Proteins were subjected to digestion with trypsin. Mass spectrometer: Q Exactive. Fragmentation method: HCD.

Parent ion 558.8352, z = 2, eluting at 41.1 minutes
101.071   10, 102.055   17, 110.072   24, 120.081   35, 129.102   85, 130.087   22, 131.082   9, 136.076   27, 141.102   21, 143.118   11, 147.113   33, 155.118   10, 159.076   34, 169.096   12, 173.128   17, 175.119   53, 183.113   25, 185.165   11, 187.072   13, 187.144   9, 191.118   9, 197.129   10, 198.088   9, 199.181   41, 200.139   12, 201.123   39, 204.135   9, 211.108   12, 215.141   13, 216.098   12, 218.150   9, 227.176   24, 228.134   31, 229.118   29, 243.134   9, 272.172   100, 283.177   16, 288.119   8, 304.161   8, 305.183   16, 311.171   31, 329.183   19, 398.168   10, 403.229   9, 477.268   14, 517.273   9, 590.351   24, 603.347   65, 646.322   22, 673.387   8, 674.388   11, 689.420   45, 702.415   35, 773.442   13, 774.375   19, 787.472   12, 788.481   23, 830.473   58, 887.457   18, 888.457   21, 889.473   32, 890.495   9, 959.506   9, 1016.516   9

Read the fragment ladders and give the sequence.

The 2+ precursor at m/z 558.8352 corresponds to a neutral mass of 1115.656 Da.

The y ions, taken from the C-terminus, build up from water plus a proton (19.018):
y1 147.113: +128.095 = K
y2 218.150: +71.037 = A
y3 305.183: +87.033 = S
y5 477.268: +172.085 = a gap, perhaps A + T
y6 590.351: +113.083 = L/I
y7 689.420: +99.069 = V
y8 788.481: +99.061 = V
What remains between the final y ion and the whole peptide (MH+)? 328.18 = a gap, left open

b series, read from the N-terminus, starting from a proton (1.007):
b2 228.134: +227.127 = a gap, perhaps A + R, or L/I + N, or Q + V
b3 329.183: +101.049 = T

Reading, N- to C-terminus: (227.127 Da)TVVL(172.085 Da)SAK (unresolved stretches are given as masses). Any L could be I.

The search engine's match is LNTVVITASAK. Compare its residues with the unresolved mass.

The gap of 227.127 is LN, calculated 227.127.
The gap of 172.085 is TA, calculated 172.085.
The whole peptide comes to 1115.655 Da, against 1115.656 measured.

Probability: 0.99
Marked peaks: 147.113 -> y1, 218.150 -> y2, 305.183 -> y3, 477.268 -> y5, 590.351 -> y6, 689.420 -> y7, 788.481 -> y8, 228.134 -> b2, 329.183 -> b3, 129.102 -> y1-H2O, 130.087 -> y1-NH3, 201.123 -> y2-NH3, 211.108 -> b2-NH3, 311.171 -> b3-H2O, 200.139 -> a2